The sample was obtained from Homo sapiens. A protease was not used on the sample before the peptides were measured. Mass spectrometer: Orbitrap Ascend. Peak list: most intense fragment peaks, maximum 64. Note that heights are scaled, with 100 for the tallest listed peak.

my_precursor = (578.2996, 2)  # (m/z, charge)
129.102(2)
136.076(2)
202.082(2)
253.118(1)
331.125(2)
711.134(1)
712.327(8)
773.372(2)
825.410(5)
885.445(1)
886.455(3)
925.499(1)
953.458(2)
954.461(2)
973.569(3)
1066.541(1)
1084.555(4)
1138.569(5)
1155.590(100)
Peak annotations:
y2+: 253.118
y7+: 885.445
b8+: 1066.541
b6-NH3+: 773.372
b7-NH3+: 886.455
precursor+: 1155.590
immonium Y: 136.076
Assignment: NRYERAIYA, high, 90%
PTMs: none; Monoisotopic mass: 1154.5833 Da; Share of listed intensity explained: 75%; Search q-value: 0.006; Taxon: Homo sapiens; Measured neutral mass: 1154.585 Da